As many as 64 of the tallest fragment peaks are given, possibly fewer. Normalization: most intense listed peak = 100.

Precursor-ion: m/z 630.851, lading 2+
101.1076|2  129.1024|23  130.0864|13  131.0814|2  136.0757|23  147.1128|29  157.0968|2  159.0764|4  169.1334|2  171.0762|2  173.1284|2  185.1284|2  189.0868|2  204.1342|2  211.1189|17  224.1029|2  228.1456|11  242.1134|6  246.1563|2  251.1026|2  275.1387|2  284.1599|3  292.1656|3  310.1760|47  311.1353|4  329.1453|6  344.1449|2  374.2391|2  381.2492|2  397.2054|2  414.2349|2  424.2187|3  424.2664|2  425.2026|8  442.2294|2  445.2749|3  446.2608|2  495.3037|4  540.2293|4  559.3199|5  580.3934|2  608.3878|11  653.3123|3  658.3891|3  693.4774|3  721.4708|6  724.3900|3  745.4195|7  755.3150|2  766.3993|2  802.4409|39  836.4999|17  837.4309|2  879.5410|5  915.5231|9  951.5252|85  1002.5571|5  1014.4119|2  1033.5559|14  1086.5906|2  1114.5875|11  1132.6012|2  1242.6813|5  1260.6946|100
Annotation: 147.1128: y1 +K; 310.1760: y2 +Y; 425.2026: y3 +D; 540.2293: y4 +D; 653.3123: y5 +L; 766.3993: y6 +L; 837.4309: y7 +A; 1033.5559: y9 +PV; 228.1456: b2 +AR; 424.2664: b4 +PV; 495.3037: b5 +A; 608.3878: b6 +L; 721.4708: b7 +L; 836.4999: b8 +D; 951.5252: b9 +D; 1114.5875: b10 +Y; 129.1024: y1-H2O; 130.0864: y1-NH3; 292.1656: y2-H2O; 211.1189: b2-NH3; 580.3934: a6; 693.4774: a7; 1086.5906: a10; 1260.6946: p; 185.1284: AL internal; 344.1449: LDD internal; 381.2492: PVAL internal; 101.1076: K immonium; 136.0757: Y immonium
Top hit: ARPVALLDDYK
Certainty: 99%
Elemental formula: C57H93N15O17
Calculated mass: 1259.6874 Da
Intensity explained: 76%
Backbone bonds with an ion: 8 of 10
Measured neutral mass: 1259.687 Da
Residues the ladder does not order: A1-R2, P3-V4

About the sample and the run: In terms of species, the sample is from Nitrososphaera viennensis EN76. Recorded for this sample: strain: EN76; material: membrane fraction; medium: freshwater medium with ammonium chloride and pyruvate; setting: continuous bioreactor culture; extract: n-dodecyl-beta-D-maltoside solubilised membrane proteins, gel bands. The digest was prepared with trypsin. Spectra were acquired on Q Exactive HF. Fragment peaks have been charge-reduced to 1+ wherever their charge could be determined.